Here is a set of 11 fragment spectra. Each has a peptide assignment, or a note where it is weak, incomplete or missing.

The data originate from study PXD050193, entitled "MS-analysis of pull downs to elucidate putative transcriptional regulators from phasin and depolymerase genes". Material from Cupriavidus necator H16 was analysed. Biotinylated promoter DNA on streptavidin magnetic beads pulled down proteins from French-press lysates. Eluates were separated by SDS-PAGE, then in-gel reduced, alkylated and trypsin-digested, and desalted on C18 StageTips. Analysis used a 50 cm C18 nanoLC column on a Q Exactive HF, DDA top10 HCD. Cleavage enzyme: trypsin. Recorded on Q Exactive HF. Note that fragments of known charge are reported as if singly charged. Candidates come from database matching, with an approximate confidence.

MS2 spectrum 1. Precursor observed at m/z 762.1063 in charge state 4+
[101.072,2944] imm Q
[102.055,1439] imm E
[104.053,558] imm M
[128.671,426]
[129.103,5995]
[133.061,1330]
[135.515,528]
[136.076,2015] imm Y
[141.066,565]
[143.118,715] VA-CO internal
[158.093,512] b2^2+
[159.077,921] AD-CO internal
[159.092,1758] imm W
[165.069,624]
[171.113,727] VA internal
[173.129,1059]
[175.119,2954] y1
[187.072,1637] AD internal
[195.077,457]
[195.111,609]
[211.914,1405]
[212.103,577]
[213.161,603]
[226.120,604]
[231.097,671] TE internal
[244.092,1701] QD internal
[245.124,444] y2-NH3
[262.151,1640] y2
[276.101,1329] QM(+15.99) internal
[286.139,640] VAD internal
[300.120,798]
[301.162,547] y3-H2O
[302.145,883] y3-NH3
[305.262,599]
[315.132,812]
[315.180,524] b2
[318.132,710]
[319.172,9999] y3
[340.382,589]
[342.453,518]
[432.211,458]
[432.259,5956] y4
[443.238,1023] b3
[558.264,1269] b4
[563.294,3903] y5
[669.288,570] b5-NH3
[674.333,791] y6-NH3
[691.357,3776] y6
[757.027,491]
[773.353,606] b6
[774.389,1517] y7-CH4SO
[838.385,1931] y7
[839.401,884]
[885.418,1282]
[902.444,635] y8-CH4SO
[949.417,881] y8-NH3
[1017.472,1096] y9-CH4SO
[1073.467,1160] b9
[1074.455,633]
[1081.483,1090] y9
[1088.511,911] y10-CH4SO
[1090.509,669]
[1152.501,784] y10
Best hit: KWQDQSGQDKYSTEIVADQM(+15.99)QMLGSR
Estimated confidence: near certain
Modified residues: oxidation on M20 | Bonds covered: 14 of 25

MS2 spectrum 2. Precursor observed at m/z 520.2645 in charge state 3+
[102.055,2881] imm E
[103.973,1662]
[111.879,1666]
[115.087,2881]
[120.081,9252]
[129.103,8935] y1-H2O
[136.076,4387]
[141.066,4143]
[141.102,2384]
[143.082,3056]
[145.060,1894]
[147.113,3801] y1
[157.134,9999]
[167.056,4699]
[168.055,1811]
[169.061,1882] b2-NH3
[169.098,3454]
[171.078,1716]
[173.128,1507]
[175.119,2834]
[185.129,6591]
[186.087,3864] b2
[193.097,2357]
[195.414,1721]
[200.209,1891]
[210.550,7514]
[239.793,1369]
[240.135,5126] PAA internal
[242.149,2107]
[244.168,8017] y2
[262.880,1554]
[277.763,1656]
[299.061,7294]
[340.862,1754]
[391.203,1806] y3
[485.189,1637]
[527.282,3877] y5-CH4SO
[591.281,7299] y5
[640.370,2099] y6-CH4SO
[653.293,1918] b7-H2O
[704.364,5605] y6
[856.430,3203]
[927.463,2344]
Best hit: ANSTEPAAILAEM(+15.99)PK
Estimated confidence: very likely
Modified residues: oxidation on M13 | Bonds covered: 6 of 14 | Protein: ABC-type transporter, periplasmic component: HAAT family (livK2, Q0K7B6) | Location: 345-359

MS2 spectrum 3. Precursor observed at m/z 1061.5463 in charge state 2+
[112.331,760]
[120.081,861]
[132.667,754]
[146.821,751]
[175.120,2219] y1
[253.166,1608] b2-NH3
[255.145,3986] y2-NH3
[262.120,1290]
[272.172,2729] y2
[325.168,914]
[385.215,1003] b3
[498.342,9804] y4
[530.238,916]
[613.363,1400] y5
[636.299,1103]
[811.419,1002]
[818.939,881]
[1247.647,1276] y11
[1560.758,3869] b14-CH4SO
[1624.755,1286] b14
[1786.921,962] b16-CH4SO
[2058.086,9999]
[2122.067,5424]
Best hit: IRDLM(+15.99)TEYGLTAEDILPR
Estimated confidence: very likely
Modified residues: oxidation on M5 | Bonds covered: 6 of 17 | Protein: H-NS histone family protein (H16_B2256, Q0JYY6) | Location: 33-50

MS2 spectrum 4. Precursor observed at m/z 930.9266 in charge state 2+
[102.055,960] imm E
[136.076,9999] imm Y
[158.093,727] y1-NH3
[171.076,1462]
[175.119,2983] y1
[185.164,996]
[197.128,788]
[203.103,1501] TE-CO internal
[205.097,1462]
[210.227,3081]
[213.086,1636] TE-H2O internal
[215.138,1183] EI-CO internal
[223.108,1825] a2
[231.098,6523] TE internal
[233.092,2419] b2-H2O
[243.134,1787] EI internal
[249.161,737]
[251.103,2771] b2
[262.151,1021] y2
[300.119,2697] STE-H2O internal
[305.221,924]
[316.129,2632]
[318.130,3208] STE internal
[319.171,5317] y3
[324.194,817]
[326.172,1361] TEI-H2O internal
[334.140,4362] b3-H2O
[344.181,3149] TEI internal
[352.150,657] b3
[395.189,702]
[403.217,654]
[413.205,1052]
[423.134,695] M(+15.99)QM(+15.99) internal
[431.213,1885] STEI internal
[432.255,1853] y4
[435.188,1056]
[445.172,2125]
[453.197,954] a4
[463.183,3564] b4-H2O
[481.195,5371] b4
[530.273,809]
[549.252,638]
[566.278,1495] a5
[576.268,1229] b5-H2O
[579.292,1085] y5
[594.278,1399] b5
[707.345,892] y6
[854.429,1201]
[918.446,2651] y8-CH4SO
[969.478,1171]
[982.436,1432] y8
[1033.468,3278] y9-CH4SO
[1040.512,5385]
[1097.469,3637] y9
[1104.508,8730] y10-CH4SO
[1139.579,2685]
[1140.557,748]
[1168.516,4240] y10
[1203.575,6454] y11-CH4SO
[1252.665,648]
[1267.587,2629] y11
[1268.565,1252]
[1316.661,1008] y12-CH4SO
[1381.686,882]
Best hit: YSTEIVADQM(+15.99)QM(+15.99)LGSR
Estimated confidence: near certain
Modified residues: oxidation on M10 and oxidation on M12 | Bonds covered: 13 of 15

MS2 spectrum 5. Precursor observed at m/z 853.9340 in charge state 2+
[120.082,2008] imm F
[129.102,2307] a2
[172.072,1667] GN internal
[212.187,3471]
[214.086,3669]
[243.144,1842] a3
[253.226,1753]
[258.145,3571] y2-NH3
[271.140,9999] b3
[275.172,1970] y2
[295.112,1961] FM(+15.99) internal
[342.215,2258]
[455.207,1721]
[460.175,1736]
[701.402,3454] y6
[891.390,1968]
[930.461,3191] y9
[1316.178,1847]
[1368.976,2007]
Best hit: VGNVFM(+15.99)IGGDPMVVQK
Estimated confidence: very likely
Modified residues: oxidation on M6 | Bonds covered: 4 of 15 | Protein: Elongation factor P (efp, Q0K8N9) | Location: 9-24

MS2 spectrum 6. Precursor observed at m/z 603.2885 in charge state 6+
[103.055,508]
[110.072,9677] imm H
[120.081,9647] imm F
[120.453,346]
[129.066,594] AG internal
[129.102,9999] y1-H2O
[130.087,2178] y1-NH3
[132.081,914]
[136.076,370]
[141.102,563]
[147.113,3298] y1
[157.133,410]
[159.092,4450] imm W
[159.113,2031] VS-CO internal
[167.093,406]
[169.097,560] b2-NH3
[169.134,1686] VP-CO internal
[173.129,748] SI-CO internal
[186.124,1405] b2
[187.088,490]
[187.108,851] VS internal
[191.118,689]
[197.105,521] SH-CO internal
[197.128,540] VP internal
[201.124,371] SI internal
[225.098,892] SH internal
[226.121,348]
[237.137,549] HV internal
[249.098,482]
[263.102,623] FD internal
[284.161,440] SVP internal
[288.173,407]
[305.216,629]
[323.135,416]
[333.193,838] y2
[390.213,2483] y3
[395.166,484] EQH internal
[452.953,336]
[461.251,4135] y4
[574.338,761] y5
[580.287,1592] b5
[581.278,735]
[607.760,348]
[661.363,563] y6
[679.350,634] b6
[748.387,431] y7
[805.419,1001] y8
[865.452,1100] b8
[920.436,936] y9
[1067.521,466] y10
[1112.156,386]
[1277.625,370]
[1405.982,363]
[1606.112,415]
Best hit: GKEQHVSVPVSHFDEDKFESGHAFDGSSIAGWK
Estimated confidence: very likely
Modified residues: none | Bonds covered: 14 of 32 | Protein: Glutamine synthetase (glnA1, Q0K990) | Location: 29-61

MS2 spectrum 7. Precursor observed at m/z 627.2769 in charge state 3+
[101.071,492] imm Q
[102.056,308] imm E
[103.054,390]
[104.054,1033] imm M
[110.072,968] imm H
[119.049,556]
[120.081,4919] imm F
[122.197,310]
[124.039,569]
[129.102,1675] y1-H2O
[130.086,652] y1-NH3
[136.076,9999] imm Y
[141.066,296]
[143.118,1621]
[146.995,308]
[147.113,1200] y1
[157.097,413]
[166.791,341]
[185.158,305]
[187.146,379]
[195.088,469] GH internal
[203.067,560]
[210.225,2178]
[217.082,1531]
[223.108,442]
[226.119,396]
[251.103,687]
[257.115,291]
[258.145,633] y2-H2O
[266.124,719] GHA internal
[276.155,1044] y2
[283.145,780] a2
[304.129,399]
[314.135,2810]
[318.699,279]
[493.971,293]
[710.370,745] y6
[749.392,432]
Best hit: FYGHAM(+15.99)QGMMGTYLEK
Estimated confidence: long shot
Could also be: FYGHAMQGM(+15.99)MGTYLEK (long shot); FYGHAMQGMM(+15.99)GTYLEK (long shot)

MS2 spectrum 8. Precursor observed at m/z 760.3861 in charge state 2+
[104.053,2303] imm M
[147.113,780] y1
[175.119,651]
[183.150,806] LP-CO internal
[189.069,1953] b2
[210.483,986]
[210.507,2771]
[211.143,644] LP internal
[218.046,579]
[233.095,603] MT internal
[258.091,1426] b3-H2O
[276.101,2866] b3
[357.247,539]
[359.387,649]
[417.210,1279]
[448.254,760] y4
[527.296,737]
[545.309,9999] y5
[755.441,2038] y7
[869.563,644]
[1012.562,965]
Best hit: MGSMTSGLPLPPGFK
Estimated confidence: near certain
Modified residues: none | Bonds covered: 6 of 14

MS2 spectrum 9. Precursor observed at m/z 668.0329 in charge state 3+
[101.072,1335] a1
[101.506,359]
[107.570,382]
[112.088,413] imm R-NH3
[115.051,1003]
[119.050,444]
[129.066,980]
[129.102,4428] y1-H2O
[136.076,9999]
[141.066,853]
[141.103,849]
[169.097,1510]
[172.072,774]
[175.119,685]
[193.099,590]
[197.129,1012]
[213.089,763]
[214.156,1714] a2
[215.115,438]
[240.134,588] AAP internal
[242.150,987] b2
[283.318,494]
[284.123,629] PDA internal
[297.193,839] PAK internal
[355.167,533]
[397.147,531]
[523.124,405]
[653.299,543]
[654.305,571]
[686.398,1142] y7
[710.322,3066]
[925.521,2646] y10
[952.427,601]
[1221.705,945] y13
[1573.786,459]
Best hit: QLNPDAAAPAKPAAPAGTGRK
Estimated confidence: toss-up

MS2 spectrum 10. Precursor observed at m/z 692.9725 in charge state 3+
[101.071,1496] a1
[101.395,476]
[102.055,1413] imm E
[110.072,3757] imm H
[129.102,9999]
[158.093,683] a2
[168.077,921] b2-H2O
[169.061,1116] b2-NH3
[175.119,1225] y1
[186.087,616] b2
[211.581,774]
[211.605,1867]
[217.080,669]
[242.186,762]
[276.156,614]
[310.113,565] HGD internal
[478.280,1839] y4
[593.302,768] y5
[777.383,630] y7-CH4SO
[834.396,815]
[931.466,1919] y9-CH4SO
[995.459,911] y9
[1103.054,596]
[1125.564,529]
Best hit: QGSEGDAHGDKPGM(+15.99)TDFVGR
Estimated confidence: very likely
Modified residues: oxidation on M14 | Bonds covered: 5 of 19 | Protein: Acyl-CoA-binding protein (H16_A2119, Q0K9V3) | Location: 36-55

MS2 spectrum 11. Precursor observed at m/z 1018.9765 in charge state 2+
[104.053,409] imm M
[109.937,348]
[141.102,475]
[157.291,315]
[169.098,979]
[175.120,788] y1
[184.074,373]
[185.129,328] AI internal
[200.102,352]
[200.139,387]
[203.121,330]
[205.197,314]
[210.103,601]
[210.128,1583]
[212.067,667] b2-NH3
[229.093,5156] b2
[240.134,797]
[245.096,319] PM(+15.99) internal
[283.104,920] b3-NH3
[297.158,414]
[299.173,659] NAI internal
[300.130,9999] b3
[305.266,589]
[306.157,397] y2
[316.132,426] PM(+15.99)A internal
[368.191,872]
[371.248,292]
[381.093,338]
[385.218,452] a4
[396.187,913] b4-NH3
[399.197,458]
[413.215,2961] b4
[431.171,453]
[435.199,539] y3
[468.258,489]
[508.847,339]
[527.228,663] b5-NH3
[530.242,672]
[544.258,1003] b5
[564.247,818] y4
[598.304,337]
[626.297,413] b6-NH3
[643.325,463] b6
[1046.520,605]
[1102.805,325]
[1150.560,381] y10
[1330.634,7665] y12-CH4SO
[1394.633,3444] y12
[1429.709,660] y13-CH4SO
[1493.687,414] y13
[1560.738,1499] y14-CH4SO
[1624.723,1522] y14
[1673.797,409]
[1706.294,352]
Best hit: NNAIMVPM(+15.99)ASVLTDEEMR
Estimated confidence: near certain
Modified residues: oxidation on M8 | Bonds covered: 10 of 17 | Protein: C-type cytochrome (H16_A3451, Q0K652) | Location: 94-111